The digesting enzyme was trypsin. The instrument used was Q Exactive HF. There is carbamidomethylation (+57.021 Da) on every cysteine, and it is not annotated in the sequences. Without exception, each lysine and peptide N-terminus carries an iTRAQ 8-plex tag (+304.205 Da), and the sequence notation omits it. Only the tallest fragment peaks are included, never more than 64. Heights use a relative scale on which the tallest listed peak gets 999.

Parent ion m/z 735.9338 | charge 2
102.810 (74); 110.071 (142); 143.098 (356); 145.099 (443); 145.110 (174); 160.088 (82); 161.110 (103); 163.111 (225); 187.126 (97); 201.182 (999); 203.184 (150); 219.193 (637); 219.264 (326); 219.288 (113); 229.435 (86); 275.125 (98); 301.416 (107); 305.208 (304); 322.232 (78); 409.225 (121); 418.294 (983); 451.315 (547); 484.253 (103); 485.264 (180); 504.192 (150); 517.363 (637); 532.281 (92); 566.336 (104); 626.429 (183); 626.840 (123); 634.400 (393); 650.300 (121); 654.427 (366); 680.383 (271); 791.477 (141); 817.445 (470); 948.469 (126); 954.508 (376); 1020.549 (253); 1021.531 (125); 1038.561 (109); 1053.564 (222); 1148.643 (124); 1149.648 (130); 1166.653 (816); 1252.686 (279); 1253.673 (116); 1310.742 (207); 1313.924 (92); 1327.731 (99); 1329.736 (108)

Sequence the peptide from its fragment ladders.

Taking the precursor at m/z 735.9338 with its charge of 2+, we get a neutral mass of 1469.853 Da.

y ions: C-terminus first, starting mass water plus a proton (19.018):
y1 451.315: +432.297 = K(+304.21)
y2 566.336: +115.021 = D
y3 680.383: +114.047 = N
y4 817.445: +137.062 = H
y5 954.508: +137.063 = H
y6 1053.564: +99.056 = V
From the last y ion to the intact peptide (MH+): 417.30 = L/I with the terminal +304.21

b ions: N-terminus first, starting mass one proton (1.007):
b1 418.294: +417.287 = L/I with the terminal +304.21
b2 517.363: +99.069 = V
b3 654.427: +137.064 = H
b4 791.477: +137.050 = H
b6 1020.549: +229.072 = a mass that would fit D + N
MH+ less water exceeds the last b ion by 432.30, corresponding to K(+304.21)

The assignment is LVHHNDK, and calculation gives its mass as 1469.856 Da. Caveat: nothing in these steps tells L from I.

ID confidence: 99%
Annotation: 110.071 [immonium H] | 409.225 [y4++] | 418.294 [b1] | 451.315 [y1] | 504.192 [HHND internal] | 517.363 [b2] | 566.336 [y2] | 626.429 [a3] | 654.427 [b3] | 680.383 [y3] | 791.477 [b4] | 817.445 [y4] | 954.508 [y5] | 1020.549 [b6] | 1053.564 [y6]